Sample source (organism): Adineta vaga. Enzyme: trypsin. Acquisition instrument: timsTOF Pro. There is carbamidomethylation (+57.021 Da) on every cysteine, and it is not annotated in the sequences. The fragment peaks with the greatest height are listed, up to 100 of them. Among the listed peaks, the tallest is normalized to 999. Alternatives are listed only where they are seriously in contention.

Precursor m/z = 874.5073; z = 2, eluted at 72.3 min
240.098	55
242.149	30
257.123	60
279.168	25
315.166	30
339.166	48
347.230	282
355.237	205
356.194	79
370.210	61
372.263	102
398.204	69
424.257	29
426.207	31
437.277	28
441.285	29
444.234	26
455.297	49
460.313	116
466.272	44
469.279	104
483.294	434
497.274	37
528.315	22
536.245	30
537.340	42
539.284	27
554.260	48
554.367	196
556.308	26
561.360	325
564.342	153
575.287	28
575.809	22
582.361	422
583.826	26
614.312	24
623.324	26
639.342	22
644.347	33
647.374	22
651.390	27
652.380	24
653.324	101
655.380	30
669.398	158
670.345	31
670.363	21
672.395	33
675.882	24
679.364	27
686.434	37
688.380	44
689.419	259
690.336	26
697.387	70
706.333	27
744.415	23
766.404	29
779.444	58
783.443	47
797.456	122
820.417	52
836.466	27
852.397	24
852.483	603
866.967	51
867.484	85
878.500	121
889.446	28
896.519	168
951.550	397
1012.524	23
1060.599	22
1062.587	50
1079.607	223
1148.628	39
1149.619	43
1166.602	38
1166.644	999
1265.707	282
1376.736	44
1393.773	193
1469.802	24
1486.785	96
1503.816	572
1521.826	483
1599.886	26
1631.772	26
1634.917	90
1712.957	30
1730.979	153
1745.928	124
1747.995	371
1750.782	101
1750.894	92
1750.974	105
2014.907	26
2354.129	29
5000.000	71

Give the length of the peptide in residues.
It has 15 residues.

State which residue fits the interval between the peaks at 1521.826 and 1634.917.
The step is 113.091; leucine or isoleucine (L/I) has residue mass 113.084 and matches it.

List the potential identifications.
LLQQVSQVYQTISLK
Chance of being right: 99%
Next best: nothing close

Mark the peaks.
  347.230 y3
  460.313 y4
  561.360 y5
  689.419 y6
  852.483 y7
  951.550 y8
  1079.607 y9
  1166.644 y10
  583.826 y10^2
  1265.707 y11
  1393.773 y12
  697.387 y12^2
  1521.826 y13
  1634.917 y14
  355.237 b3
  483.294 b4
  582.361 b5
  669.398 b6
  797.456 b7
  896.519 b8
  672.395 y6-NH3
  1062.587 y9-NH3
  1148.628 y10-H2O
  1149.619 y10-NH3
  1376.736 y12-NH3
  688.380 y12-H2O^2
  1503.816 y13-H2O
  466.272 b4-NH3
  651.390 b6-H2O
  779.444 b7-H2O
  878.500 b8-H2O
  455.297 a4
  554.367 a5
  1747.995 precursor
  242.149 int(LQ)
  257.123 int(QQ)
  315.166 int(QVS)
  356.194 int(QQV)
  370.210 int(LQQ)
  469.279 int(LQQV)

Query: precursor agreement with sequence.
Error in ppm: +6.9 (calculated m/z 874.5013).

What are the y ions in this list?
y3, y4, y5, y6, y7, y8, y9, y10, y11, y12, y13 and y14.

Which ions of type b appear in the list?
b3, b4, b5, b6, b7 and b8.